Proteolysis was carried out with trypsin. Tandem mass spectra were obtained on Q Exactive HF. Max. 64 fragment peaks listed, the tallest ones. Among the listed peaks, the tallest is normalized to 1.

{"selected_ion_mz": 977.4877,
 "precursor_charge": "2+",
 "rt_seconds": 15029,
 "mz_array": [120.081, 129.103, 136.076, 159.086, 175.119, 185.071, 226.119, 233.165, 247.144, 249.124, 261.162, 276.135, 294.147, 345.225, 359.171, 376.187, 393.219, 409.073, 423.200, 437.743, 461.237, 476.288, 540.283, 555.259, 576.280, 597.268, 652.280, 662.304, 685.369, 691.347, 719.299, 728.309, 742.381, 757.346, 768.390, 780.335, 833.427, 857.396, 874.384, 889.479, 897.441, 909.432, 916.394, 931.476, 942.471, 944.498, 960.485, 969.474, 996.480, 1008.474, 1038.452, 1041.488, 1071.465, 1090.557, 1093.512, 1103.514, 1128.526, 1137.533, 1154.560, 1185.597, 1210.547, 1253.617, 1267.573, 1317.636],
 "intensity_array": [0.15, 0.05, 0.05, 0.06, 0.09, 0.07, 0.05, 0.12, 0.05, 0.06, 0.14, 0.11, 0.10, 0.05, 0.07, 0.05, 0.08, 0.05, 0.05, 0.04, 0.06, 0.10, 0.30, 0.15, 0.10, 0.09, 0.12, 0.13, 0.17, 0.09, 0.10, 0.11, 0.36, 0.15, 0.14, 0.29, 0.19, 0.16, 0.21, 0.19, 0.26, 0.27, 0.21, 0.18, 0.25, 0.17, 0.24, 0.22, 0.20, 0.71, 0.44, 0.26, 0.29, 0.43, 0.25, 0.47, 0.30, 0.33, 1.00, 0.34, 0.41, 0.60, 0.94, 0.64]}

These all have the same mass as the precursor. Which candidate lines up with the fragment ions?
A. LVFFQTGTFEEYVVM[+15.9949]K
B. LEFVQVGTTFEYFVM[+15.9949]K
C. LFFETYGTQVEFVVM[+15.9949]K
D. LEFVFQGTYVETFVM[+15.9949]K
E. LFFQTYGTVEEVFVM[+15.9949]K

Selected: E, LFFQTYGTVEEVFVM[+15.9949]K. Match counts for b and y ions: 2 for A, 3 for B, 4 for C, 3 for D and 8 for E.

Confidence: 0.99
Interpreted peaks: 1154.56 = y10, 1317.64 = y11, 1137.53 = y10-NH3, 540.28 = y4, 897.44 = y7, 120.08 = immonium F, 768.39 = y6, 261.16 = b2, 233.17 = a2, 276.14 = y2-H2O, 294.15 = y2, 476.29 = y4-CH4SO, 393.22 = y3, 136.08 = immonium Y, 423.20 = internal FFQ, 129.10 = y1-H2O, 376.19 = y3-NH3